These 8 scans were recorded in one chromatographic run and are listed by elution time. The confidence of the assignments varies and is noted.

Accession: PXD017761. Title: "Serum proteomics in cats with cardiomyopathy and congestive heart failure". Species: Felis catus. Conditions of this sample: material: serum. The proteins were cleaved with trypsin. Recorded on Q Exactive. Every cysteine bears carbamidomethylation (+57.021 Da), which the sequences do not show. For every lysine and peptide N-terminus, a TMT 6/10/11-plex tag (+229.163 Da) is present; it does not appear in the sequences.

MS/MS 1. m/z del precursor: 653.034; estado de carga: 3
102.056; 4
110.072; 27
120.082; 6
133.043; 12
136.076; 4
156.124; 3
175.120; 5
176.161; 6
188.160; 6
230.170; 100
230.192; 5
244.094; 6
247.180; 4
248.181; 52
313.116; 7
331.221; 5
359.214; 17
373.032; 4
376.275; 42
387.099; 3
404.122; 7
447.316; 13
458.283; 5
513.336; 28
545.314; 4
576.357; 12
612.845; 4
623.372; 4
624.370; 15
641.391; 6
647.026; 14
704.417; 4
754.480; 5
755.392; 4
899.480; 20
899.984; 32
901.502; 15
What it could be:
#1 EVCKNYQEAK via the M+1 peak: 99%
Theoretical neutral mass: 1955.0755 Da
Backbone bonds with an ion: 7 of 9
Protein's organism: Felis catus
What each peak is:
376.275: y1+
447.316: y2+
576.357: y3+
704.417: y4+
359.214: b1+
458.283: b2+
545.314: b5++
755.392: b8++
331.221: a1+
647.026: precursor-NH3+++
102.056: imm(E)
133.043: imm(C(cam))
136.076: imm(Y)
230.170: whole tag

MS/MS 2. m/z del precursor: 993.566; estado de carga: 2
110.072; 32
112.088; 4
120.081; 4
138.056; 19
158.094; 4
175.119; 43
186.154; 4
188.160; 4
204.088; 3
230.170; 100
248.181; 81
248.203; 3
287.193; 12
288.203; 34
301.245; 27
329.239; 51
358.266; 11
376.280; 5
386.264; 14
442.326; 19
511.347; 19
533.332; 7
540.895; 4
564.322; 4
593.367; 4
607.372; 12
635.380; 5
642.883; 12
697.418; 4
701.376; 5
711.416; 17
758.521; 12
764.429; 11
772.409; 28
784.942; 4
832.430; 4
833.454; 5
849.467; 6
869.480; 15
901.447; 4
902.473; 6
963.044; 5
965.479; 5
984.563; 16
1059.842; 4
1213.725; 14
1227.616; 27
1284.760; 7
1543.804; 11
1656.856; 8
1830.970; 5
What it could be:
#1 VVDITILTEALYSYR via the M+1 peak: 75%
What each peak is:
175.119: y1+
901.447: y7+
329.239: b1+
1213.725: b9+
1284.760: b10+
158.094: y1-NH3+
301.245: a1+
112.088: imm(R-NH3)
230.170: whole tag

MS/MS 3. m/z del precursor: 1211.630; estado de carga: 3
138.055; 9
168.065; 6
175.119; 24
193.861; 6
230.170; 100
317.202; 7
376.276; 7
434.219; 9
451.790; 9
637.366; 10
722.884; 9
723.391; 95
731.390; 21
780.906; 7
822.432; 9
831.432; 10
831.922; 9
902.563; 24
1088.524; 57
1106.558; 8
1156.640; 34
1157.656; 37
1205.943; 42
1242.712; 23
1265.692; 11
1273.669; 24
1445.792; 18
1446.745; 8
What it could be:
#1 SLKDEQNMGLSFYTDKPQATQEQMR: 90%
Theoretical neutral mass: 3631.8583 Da
Backbone bonds with an ion: 10 of 24
What each peak is:
175.119: y1+
434.219: y3+
1088.524: y9+
1445.792: y10+
723.391: y10++
780.906: y11++
831.432: y12++
317.202: b1+
902.563: b4+
451.790: b4++
637.366: b7++
731.390: b9++
1106.558: y17-NH3++
722.884: b9-NH3++
822.432: b11-H2O++
1205.943: precursor-NH3+++
230.170: whole tag

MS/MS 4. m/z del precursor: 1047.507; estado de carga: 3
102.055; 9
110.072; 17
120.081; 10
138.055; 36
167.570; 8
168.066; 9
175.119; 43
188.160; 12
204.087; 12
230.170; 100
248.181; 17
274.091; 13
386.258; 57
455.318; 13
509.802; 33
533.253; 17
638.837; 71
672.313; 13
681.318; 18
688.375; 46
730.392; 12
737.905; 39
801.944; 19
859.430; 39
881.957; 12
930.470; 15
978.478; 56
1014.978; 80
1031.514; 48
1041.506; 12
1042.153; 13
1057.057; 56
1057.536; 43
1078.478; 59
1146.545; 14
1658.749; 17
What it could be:
#1 TTGGKDEEVVQCLADGWSSQPTCR via the M+1 peak: 85%
Theoretical neutral mass: 3138.5116 Da
Backbone bonds with an ion: 9 of 23
Protein's organism: Felis catus
What each peak is:
175.119: y1+
533.253: y4+
1078.478: y9+
509.802: b6++
638.837: b8++
688.375: b9++
737.905: b10++
801.944: b11++
881.957: b12++
1031.514: b15++
1041.506: precursor-NH3+++
102.055: imm(E)
230.170: whole tag

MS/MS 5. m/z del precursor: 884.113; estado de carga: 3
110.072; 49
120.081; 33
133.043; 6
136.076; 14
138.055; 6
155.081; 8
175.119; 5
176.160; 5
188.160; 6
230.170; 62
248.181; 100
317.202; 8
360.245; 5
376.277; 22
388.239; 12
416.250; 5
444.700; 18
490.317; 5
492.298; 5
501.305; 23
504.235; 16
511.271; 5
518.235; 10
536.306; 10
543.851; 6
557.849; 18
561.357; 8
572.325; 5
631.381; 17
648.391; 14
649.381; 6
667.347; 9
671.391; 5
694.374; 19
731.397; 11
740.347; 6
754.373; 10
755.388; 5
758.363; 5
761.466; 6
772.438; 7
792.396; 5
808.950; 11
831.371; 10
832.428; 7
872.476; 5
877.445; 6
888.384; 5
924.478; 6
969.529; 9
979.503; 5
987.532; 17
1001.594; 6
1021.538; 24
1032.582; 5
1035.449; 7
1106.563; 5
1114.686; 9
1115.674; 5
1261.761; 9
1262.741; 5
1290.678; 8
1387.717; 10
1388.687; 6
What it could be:
#1 SVGTRTGGGGSQGSFPGPRSSGGGASR: 30%
#2 ASSRKVN[Deamidated]DGEWCHVDFQR: 10%
#3 ASSRKVNDGEWCHVDFQ[Deamidated]R: 5%
What each peak is (best match):
175.119: y1+
317.202: b1+
416.250: b6++
1021.538: b20-H2O++
120.081: imm(F)
230.170: whole tag

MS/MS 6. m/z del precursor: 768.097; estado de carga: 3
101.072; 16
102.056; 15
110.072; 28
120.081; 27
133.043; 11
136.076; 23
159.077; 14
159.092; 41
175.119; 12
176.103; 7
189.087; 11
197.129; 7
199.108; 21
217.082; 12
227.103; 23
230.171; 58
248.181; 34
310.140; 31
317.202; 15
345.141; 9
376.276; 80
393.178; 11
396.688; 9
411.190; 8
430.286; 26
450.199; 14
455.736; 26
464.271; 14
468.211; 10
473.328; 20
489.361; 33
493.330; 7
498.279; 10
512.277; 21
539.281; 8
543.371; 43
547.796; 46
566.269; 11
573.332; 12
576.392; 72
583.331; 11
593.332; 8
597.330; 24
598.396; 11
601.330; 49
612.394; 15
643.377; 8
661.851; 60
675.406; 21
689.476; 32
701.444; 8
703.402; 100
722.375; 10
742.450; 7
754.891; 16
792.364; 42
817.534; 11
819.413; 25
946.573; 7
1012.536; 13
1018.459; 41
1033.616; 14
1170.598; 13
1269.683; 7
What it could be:
#1 SLLCPPDTGVSEQLSLK: 99%
Theoretical neutral mass: 2301.2656 Da
Backbone bonds with an ion: 13 of 16
Protein's organism: Felis catus
What each peak is:
376.276: y1+
489.361: y2+
576.392: y3+
689.476: y4+
817.534: y5+
946.573: y6+
1033.616: y7+
317.202: b1+
430.286: b2+
543.371: b3+
703.402: b4+
1012.536: b7+
1170.598: b9+
1269.683: b10+
675.406: a4+
310.140: PPD internal
345.141: SEQ internal
411.190: PPDT internal
468.211: PPDTG internal
101.072: imm(Q)
102.056: imm(E)
133.043: imm(C(cam))
230.171: whole tag

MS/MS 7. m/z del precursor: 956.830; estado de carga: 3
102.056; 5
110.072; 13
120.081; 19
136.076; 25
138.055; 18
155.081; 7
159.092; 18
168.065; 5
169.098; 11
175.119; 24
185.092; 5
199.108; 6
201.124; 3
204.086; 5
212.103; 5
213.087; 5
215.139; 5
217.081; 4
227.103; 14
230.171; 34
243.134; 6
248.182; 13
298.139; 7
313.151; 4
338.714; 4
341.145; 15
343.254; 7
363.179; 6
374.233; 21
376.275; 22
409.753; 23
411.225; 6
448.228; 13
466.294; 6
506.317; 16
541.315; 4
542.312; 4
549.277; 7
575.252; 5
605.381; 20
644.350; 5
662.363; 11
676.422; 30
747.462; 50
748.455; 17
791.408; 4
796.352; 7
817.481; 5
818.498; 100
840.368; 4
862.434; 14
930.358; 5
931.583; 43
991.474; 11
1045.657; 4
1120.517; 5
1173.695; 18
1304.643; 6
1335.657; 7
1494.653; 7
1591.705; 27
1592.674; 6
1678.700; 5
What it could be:
#1 LYVAAAIIESP[Oxidation]GGEMEEAELTSWR via the M+1 peak: 80%
#2 LYVAAAIIESPGGEM[Oxidation]EEAELTSWR via the M+1 peak: 5%
Protein's organism: Felis catus
What each peak is (best match):
175.119: y1+
448.228: y3+
549.277: y4+
662.363: y5+
791.408: y6+
862.434: y7+
991.474: y8+
1120.517: y9+
1494.653: y13+
343.254: b1+
506.317: b2+
605.381: b3+
676.422: b4+
747.462: b5+
818.498: b6+
931.583: b7+
1173.695: b9+
644.350: y5-H2O+
215.139: LT internal
217.081: ES internal
243.134: IE internal
102.056: imm(E)
136.076: imm(Y)
159.092: imm(W)
230.171: whole tag

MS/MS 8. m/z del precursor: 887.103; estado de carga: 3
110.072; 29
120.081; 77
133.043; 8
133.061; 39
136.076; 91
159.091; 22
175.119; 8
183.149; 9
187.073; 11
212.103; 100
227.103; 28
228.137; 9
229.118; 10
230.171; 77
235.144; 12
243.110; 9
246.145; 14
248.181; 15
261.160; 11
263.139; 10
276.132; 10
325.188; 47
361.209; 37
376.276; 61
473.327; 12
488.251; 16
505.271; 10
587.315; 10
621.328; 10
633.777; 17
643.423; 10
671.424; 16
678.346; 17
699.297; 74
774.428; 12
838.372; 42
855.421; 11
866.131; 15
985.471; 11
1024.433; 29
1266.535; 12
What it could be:
#1 MPYGCGEQNMVLFAPNIYVLN: 90%
Theoretical neutral mass: 2658.2847 Da
Backbone bonds with an ion: 8 of 20
Protein's organism: Felis catus
What each peak is:
133.061: y1+
246.145: y2+
361.209: b1+
621.328: b3+
678.346: b4+
838.372: b5+
1024.433: b7+
1266.535: b9+
229.118: y2-NH3+
325.188: PNI internal
488.251: PNIY internal
587.315: PNIYV internal
120.081: imm(F)
133.043: imm(C(cam))
136.076: imm(Y)
230.171: whole tag